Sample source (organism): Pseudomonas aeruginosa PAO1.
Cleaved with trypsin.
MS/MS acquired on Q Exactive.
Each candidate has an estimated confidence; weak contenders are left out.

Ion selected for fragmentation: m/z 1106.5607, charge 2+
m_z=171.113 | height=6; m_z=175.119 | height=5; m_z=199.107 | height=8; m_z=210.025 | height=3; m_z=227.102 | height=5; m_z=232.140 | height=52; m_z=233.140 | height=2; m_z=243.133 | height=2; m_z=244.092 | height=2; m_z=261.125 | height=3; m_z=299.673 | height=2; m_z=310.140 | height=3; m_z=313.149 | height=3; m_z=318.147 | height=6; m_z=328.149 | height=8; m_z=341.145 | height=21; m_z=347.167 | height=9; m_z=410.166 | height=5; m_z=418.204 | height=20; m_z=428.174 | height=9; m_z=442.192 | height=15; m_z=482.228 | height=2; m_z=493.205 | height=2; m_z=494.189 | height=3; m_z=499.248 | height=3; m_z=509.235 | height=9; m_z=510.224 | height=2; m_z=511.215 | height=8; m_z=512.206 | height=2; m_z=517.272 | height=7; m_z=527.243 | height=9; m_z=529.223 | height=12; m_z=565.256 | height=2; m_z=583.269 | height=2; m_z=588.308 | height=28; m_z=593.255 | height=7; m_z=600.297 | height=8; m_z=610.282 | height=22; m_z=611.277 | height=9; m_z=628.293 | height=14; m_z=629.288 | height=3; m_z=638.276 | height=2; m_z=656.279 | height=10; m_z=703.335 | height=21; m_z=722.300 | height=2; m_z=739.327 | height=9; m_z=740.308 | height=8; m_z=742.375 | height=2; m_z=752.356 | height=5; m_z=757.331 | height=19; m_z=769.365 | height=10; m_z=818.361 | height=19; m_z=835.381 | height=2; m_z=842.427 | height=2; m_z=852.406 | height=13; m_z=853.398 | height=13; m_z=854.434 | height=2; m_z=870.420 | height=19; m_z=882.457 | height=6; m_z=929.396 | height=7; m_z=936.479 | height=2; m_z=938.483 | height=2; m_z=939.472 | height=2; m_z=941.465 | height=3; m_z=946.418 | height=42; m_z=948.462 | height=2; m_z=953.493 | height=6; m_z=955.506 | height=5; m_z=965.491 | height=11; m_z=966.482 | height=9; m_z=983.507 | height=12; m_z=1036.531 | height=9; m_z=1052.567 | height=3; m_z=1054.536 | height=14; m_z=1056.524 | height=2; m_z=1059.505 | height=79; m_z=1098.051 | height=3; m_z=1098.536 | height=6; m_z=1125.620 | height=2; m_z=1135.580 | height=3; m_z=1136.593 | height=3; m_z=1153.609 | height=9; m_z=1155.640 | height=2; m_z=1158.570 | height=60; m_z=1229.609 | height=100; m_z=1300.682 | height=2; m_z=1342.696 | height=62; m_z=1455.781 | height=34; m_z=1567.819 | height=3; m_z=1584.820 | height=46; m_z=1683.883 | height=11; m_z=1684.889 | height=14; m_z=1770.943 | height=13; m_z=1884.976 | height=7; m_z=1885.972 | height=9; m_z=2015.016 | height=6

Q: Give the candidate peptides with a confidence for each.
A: TPENSVELLAVLQDDAVADGR
Chance of being right: 99%

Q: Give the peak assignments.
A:
175.119: y1
232.140: y2
347.167: y3
418.204: y4
517.272: y5
588.308: y6
703.335: y7
818.361: y8
946.418: y9
1059.505: y10
1158.570: y11
1229.609: y12
1342.696: y13
1455.781: y14
1584.820: y15
1683.883: y16
1884.976: y18
199.107: b2
328.149: b3
442.192: b4
529.223: b5
628.293: b6
757.331: b7
870.420: b8
983.507: b9
1054.536: b10
1153.609: b11
929.396: y9-NH3
310.140: b3-H2O
511.215: b5-H2O
610.282: b6-H2O
739.327: b7-H2O
740.308: b7-NH3
852.406: b8-H2O
853.398: b8-NH3
965.491: b9-H2O
966.482: b9-NH3
1036.531: b10-H2O
171.113: a2
600.297: a6
842.427: a8
955.506: a9
1125.620: a11
1098.051: precursor-NH3++
227.102: int(PE)
243.133: int(EL)
244.092: int(EN)
341.145: int(PEN)
428.174: int(PENS)
527.243: int(PENSV)
1684.889: y16 isotope
1885.972: y18 isotope

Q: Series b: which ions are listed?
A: b2, b3, b4, b5, b6, b7, b8, b9, b10 and b11.

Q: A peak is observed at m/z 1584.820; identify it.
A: m/z 1584.820 corresponds to y15, i.e. the last 15 residues (ELLAVLQDDAVADGR), charge 1+.